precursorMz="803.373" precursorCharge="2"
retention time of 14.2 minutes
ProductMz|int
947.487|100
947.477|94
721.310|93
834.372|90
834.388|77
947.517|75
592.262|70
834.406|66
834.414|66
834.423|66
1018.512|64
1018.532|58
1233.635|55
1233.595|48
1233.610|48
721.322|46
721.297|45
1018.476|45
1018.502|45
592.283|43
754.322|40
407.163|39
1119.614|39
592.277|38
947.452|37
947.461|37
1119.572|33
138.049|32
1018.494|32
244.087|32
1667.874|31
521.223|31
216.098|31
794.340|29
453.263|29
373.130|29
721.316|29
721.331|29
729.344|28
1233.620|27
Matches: {"DAGENTALLEAGRSDS": "99%"}
Mods: none
Calculated monoisotopic mass: 1604.7278 Da
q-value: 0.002
Observed mass: 1604.731 Da
Order not fixed by the main ion series: D1-G3, G12-S16
Explained peaks:
216.098,a3
244.087,b3
373.130,b4
521.223,y5
592.262,y6
721.310,y7
754.322,b8-H2O
794.340,p-H2O++
834.388,y8
947.477,y9
1018.512,y10
1119.572,y11
1233.610,y12

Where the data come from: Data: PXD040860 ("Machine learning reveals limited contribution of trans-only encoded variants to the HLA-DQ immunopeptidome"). Organism(s): Homo sapiens. Experimental condition: run type: fraction series; strain: IHW09052; material: HLA-homozygous B lymphoblastoid cells; medium: RPMI with 15% fetal bovine serum and sodium pyruvate; extract: HLA-DQ-bound peptides (SPVL3 antibody affinity eluate); fraction: RP-HPLC fraction 18. The workflow contained no protease digestion step. The mass spectrometer was TripleTOF 5600.